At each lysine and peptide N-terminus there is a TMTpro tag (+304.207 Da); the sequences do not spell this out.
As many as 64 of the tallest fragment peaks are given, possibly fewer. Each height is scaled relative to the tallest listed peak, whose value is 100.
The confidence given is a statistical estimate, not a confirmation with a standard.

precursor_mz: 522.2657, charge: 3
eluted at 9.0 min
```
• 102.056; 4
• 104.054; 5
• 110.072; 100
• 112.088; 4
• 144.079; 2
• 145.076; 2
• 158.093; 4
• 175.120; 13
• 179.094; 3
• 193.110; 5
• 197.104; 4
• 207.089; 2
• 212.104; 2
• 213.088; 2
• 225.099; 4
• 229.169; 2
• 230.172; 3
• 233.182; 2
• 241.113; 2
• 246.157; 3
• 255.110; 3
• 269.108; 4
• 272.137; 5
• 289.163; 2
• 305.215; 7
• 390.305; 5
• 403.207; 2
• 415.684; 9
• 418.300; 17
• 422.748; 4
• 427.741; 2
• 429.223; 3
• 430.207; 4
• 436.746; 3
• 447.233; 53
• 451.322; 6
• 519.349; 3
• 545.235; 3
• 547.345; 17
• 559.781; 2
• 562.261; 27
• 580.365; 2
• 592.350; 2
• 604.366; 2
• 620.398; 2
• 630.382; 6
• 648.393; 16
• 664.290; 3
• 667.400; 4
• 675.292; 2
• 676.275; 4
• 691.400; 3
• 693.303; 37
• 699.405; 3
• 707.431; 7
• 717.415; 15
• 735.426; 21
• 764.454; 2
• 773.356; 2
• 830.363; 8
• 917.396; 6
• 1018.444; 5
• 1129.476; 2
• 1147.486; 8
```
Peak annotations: y1 +R = 175.120, y2 +N = 289.163, y4 +GT = 447.233, y5 +D = 562.261, y6 +M = 693.303, y7 +H = 830.363, y7^2 = 415.684, y8 +S = 917.396, y9 +T = 1018.444, y10 +E = 1147.486, b1 +I = 418.300, b2 +E = 547.345, b3 +T = 648.393, b4 +S = 735.426, b5^2 +H = 436.746, b7^2 +MD = 559.781, y1-NH3 = 158.093, y2-NH3 = 272.137, y4-H2O = 429.223, y4-NH3 = 430.207, y5-NH3 = 545.235, y6-H2O = 675.292, y6-NH3 = 676.275, y10-H2O = 1129.476, b3-H2O = 630.382, b4-H2O = 717.415, b5-H2O^2 = 427.741, a1 = 390.305, a2 = 519.349, a3 = 620.398, a4 = 707.431, internal SH-CO = 197.104, internal SH-H2O = 207.089, internal SH = 225.099, internal HM-CO = 241.113, internal HM = 269.108, imm E = 102.056, imm M = 104.054, imm H = 110.072, imm R-NH3 = 112.088, intact tag = 305.215
Ranking:
- IETSHMDGTNR | 0.99
PTMs: only the fixed ones
Molecular formula: C57[13C]7H106N18[15N]2O23S
Mass error: +7.5 ppm
Bonds covered: 9 of 10
Residues the ladder does not order: G8-T9

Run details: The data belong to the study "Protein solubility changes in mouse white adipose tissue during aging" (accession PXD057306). Derived from Mus musculus. The proteins underwent trypsin digestion. Instrument used: Q Exactive HF. Fragmentation used: HCD.